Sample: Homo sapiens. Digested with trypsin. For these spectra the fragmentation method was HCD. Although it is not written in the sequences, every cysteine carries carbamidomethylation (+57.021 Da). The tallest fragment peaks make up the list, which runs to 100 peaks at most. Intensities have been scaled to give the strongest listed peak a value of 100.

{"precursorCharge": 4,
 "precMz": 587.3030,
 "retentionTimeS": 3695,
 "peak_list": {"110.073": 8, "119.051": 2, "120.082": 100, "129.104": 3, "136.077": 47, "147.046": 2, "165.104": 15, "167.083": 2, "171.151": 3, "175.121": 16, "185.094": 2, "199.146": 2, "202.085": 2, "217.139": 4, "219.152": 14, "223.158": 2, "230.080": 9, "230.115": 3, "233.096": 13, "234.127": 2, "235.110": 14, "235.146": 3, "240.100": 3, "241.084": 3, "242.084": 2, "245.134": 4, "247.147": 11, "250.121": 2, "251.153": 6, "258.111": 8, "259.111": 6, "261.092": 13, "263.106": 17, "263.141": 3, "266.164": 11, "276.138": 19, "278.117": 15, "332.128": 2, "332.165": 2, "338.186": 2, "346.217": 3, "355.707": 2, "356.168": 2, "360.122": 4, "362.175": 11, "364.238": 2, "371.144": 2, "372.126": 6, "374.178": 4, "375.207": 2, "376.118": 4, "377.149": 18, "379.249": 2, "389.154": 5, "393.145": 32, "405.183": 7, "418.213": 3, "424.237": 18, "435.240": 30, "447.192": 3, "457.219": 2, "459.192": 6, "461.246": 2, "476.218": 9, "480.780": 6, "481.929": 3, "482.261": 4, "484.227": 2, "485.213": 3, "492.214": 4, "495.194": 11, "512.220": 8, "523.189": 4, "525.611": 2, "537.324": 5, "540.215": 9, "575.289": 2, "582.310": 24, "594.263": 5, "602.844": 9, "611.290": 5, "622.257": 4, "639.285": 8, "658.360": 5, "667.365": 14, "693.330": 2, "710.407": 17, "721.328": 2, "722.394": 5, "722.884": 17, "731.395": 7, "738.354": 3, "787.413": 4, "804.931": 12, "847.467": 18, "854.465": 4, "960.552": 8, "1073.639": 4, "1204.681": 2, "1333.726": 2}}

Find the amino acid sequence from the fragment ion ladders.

Since the precursor at m/z 587.3030 has charge 4+, its neutral mass is 2345.183 Da.

Start at 19.018 (water plus a proton) and follow the y series from the C-terminus:
y1 175.121: +156.103 = R
y2 338.186: +163.065 = Y
y3 435.240: +97.054 = P
y4 582.310: +147.070 = F
y5 710.407: +128.097 = K
y6 847.467: +137.060 = H
y7 960.552: +113.085 = L/I
y8 1073.639: +113.087 = L/I
y9 1204.681: +131.042 = M
y10 1333.726: +129.045 = E
MH+ exceeds the last y ion by 1012.46, corresponding to a stretch that the mass alone does not identify

The b ladder begins at 1.007 (a proton) and is read from the N-terminus:
b2 278.117: +277.110 = tentatively N + Y, order unknown
b3 393.145: +115.028 = D
b4 540.215: +147.070 = F
b5 639.285: +99.070 = V
b6 738.354: +99.069 = V

The complement of y 1333.726 lies 275.12 from b 738.354: tentatively F + Q, or K + M(+15.99), order unknown

Partial sequence: <277.110>DFVV<275.12>EMLLHKFPYR. L = Leu or Ile.

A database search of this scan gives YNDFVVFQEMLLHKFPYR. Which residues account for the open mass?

277.110 Da is YN, whose residues add up to 277.106.
275.12 Da is FQ, whose residues add up to 275.127.
Total: 2345.167 Da calculated, 2345.183 Da from the precursor.

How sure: 0.99
What each peak is: 110.073 imm. H | 120.082 imm. F | 136.077 imm. Y | 171.151 internal VV-CO | 175.121 y1 | 199.146 internal VV | 202.085 internal ND-CO | 217.139 internal ML-CO | 219.152 internal FV-CO | 223.158 internal LH-CO | 230.080 internal ND | 230.115 internal QE-CO | 235.110 internal DF-CO | 240.100 internal QE-H2O | 245.134 internal ML | 247.147 internal FV | 250.121 a2 | 251.153 internal LH | 258.111 internal QE | 261.092 b2-NH3 | 263.106 internal DF | 266.164 internal HK | 276.138 internal FQ | 278.117 b2 | 338.186 y2 | 346.217 internal FVV | 355.707 y5++ | 356.168 internal EML-H2O | 362.175 internal DFV | 364.238 internal LLH | 371.144 internal QEM-H2O | 374.178 internal EML | 375.207 internal VFQ | 376.118 b3-NH3 | 377.149 internal NDF | 379.249 internal LHK | 389.154 internal QEM | 393.145 b3 | 405.183 internal FQE | 418.213 y3-NH3 | 424.237 y6++ | 435.240 y3 | 461.246 internal DFVV | 476.218 internal NDFV | 480.780 y7++ | 512.220 a4 | 523.189 b4-NH3 | 537.324 y8++ | 540.215 b4 | 582.310 y4 | 602.844 y9++ | 611.290 a5 | 622.257 b5-NH3 | 639.285 b5 | 658.360 y10-H2O++ | 667.365 y10++ | 710.407 y5 | 721.328 b6-NH3 | 722.394 y11-H2O++ | 722.884 y11-NH3++ | 731.395 y11++ | 738.354 b6 | 804.931 y12++ | 847.467 y6 | 854.465 y13++ | 960.552 y7 | 1073.639 y8 | 1204.681 y9 | 1333.726 y10